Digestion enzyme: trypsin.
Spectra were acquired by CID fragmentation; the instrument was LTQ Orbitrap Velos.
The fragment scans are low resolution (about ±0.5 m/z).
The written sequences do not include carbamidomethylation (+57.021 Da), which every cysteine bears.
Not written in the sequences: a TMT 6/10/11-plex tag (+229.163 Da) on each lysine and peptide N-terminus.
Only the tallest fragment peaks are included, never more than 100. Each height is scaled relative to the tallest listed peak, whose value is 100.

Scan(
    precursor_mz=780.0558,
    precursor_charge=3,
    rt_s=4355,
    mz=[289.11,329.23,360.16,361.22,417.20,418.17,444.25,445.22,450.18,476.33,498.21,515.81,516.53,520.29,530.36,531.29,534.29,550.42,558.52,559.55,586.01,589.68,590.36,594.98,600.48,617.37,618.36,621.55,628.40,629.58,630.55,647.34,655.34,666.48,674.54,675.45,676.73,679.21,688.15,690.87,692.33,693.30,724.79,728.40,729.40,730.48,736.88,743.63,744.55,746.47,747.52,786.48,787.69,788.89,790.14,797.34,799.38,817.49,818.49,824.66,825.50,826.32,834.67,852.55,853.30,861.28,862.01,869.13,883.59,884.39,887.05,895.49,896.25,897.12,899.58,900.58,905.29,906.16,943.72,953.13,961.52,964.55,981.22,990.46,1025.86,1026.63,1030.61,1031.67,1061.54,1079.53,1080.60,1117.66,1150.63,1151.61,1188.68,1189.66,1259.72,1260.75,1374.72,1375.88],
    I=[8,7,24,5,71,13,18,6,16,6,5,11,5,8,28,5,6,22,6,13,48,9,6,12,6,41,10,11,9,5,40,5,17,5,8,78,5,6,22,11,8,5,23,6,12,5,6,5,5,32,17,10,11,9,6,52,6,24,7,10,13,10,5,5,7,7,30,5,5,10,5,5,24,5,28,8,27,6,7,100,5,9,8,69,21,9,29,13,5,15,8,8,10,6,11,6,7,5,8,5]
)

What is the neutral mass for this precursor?
That works out to 2337.146 Da: (m/z − 1.00728) × 3.

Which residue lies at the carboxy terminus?
Residue: arginine (R).

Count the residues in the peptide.
It has 21 residues.

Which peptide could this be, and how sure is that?
VDPSTGLMSAADFAESLGANR
Match confidence: near certain, 99%

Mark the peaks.
329.23 (b1), 360.16 (y3), 361.22 (y3 13C), 417.20 (y4), 418.17 (y4 13C), 444.25 (b2), 445.22 (b2 13C), 530.36 (y5), 586.01 (b10-H2O++), 594.98 (b10++), 617.37 (y6), 618.36 (y6 13C), 621.55 (b11-H2O++), 628.40 (b4), 629.58 (b4 13C), 630.55 (b11++), 688.15 (b12++), 728.40 (y7-H2O), 729.40 (b5 or y7-NH3), 746.47 (y7), 747.52 (y7 13C), 786.48 (b6), 797.34 (b14++), 817.49 (y8), 818.49 (y8 13C), 899.58 (b7 or y18++), 905.29 (b16++), 961.52 (b17++), 964.55 (y9), 981.22 (b18-H2O++), 990.46 (b18++), 1025.86 (b19++), 1030.61 (b8), 1031.67 (b8 13C), 1061.54 (y10-H2O), 1079.53 (y10), 1080.60 (y10 13C), 1117.66 (b9), 1150.63 (y11), 1151.61 (y11 13C), 1188.68 (b10), 1189.66 (b10 13C), 1259.72 (b11), 1260.75 (b11 13C), 1374.72 (b12), 1375.88 (b12 13C)

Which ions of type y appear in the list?
y3, y4, y5, y6, y7, y8, y9, y10 and y11.

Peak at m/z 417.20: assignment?
Peak m/z 417.20 -> y4: the last 4 residues (GANR), charge 1+.

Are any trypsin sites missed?
Missed sites: 0.

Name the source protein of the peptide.
Splicing factor 3A subunit 1 (PECAL_3P07790, A0A8J2SH94), residues 584 to 604; the same sequence is also encoded elsewhere (other genes: 1).